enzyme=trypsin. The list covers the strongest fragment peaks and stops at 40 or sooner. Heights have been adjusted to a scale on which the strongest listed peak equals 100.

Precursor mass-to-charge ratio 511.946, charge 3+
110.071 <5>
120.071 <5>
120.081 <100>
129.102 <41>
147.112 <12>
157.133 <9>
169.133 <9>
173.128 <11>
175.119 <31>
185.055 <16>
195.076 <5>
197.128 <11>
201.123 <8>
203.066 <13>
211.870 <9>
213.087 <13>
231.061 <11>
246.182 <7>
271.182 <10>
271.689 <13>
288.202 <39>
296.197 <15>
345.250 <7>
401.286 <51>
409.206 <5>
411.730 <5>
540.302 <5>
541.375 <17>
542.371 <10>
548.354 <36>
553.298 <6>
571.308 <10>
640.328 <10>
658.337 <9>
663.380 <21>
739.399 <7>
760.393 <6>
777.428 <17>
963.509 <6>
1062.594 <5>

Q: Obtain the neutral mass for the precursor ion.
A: The calculation (m/z − 1.00728) × 3 returns 1532.816 Da.

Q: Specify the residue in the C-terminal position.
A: Arginine (R).

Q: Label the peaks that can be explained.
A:
* 175.12 = y1 +R
* 288.20 = y2 +I
* 401.29 = y3 +I
* 548.35 = y4 +F
* 663.38 = y5 +D
* 777.43 = y6 +N
* 1062.59 = y9 +VSV
* 231.06 = b2 +DD
* 571.31 = b5 +IKV
* 658.34 = b6 +S
* 760.39 = y6-NH3
* 553.30 = b5-H2O
* 640.33 = b6-H2O
* 739.40 = b7-H2O
* 203.07 = a2
* 120.08 = imm. F

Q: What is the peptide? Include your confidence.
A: DDIKVSVNDFIIR
Match confidence: near certain, 99%
Runners-up: none

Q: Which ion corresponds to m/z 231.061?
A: m/z 231.061 is labelled b2, which refers to the first 2 residues (DD), charge 1+.

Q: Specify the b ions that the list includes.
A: b2, b5 and b6.